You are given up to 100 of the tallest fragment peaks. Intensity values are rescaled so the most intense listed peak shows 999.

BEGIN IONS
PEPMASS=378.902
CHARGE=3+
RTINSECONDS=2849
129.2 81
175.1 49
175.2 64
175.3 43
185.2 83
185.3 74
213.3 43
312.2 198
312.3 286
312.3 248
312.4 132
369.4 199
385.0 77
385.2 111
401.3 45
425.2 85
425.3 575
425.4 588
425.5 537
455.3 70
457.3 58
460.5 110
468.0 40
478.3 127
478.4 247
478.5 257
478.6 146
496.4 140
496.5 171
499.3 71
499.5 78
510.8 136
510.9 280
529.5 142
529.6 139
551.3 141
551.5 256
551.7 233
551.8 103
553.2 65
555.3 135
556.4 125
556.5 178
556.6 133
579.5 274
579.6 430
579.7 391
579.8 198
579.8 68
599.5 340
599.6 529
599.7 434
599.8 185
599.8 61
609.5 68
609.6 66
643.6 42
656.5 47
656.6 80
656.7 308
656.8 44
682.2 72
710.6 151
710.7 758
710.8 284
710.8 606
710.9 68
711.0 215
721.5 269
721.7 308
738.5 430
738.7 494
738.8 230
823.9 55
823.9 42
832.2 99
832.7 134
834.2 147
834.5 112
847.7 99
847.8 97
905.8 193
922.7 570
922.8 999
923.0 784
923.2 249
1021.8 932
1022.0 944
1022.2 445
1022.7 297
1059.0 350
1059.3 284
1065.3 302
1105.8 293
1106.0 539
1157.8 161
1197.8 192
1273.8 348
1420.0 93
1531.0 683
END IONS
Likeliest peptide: LVRPIMIHR 0.90
Chemical formula: C51H91N17O10S | Monoisotopic mass: 1133.6856 Da | Intensity explained: 19% | Bonds covered: 7 of 8 | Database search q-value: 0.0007 | Measured neutral mass: 1133.684 Da | Order taken from the database: P4-I5
Annotated peaks: y1 (175.2); y2 (312.3); y3 (425.4); y4 (556.5); y7 (922.8); y8 (1022.0); b2 (213.3); b3 (369.4); b5 (579.6); b6 (710.7); b7 (823.9)

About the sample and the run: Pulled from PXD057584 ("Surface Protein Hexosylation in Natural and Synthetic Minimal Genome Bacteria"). Species listed for the study: Mycoplasmoides genitalium G37 and Mycoplasma mycoides subsp. capri str. GM12. Sample conditions: strain: JCVI-Syn3A; material: membrane-enriched cell fraction; genotype: synthetic minimal genome; medium: SP4 medium with 3 mg/mL maltose; time: stationary phase; extract: trypsin/Lys-C digest, C18 cleanup. Protein cleavage by trypsin. For these measurements the instrument was LTQ Orbitrap Velos Pro. Expect fragment mass errors of up to 0.5 m/z.